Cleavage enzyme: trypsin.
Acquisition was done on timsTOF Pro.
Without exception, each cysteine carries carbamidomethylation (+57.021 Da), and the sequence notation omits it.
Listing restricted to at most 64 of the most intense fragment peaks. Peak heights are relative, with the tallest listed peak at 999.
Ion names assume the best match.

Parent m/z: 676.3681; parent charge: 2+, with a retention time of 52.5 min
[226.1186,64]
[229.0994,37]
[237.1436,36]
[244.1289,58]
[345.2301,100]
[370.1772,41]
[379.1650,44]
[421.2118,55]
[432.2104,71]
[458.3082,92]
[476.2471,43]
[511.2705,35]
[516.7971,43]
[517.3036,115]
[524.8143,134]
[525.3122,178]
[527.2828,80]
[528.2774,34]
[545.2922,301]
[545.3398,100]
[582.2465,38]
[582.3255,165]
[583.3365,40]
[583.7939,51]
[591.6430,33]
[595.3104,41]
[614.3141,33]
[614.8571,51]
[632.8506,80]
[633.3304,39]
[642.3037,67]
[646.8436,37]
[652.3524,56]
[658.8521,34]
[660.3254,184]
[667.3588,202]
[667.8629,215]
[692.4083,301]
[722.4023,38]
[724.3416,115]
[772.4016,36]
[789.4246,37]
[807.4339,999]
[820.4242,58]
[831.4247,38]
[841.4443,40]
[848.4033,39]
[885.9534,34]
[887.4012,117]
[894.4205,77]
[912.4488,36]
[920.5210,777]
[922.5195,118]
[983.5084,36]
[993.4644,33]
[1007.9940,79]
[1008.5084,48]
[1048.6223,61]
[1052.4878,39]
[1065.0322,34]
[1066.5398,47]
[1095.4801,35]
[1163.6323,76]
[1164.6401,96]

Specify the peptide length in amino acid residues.
12 residues long.

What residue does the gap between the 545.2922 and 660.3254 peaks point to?
The two peaks differ by 115.0332; this matches aspartate (D), residue mass 115.0269.

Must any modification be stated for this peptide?
Nope.

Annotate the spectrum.
int(DK) 244.13
y3 345.23
b4 432.21
y4 458.31
y9 2+ 524.81
b5-H2O 527.28
b5 545.29
y5 545.34
y10 2+ 582.33
y11 2+ 632.85
b6-H2O 642.30
b6 660.33
precursor-H2O 2+ 667.36
precursor-NH3 2+ 667.86
y6 692.41
y7-H2O 789.42
y7 807.43
b8 894.42
y8 920.52
y9 1048.62
y10 1163.63
y10 M+1 1164.64

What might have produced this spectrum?
STDKIDFSIGIR
Match confidence: 99%

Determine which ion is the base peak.
At m/z 807.4339 the ion is y7, which denotes the last 7 residues (DFSIGIR), charge 1+.